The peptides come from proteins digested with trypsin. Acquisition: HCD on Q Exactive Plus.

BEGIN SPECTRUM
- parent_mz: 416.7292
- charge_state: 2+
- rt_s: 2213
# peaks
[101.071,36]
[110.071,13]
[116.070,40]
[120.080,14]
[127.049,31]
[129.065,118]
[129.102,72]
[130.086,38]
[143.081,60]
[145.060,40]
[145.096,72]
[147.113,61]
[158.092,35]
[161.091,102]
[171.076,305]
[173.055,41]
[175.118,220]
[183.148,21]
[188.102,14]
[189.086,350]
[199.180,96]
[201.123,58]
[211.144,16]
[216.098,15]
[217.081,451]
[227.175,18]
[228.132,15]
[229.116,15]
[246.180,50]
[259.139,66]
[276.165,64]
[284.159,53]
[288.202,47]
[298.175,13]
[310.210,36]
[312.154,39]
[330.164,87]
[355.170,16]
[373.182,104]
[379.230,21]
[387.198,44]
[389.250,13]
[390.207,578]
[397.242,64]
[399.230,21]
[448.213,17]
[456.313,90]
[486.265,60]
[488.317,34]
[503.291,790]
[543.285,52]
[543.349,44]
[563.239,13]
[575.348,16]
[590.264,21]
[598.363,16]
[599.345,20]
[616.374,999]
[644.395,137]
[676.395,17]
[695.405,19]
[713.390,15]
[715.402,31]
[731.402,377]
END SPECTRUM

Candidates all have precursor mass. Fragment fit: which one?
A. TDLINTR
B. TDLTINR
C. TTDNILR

Choice A, TDLINTR.

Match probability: 99%
Ions assigned:
mz,ion
158.092,y1-NH3
175.118,y1
188.102,NT-CO internal
189.086,a2
199.180,LI-CO internal
201.123,DL-CO internal
216.098,NT internal
217.081,b2
227.175,LI internal
228.132,IN internal
229.116,DL internal
259.139,y2-NH3
276.165,y2
312.154,b3-H2O
330.164,b3
373.182,y3-NH3
390.207,y3
486.265,y4-NH3
503.291,y4
598.363,y5-H2O
599.345,y5-NH3
616.374,y5
713.390,y6-H2O
731.402,y6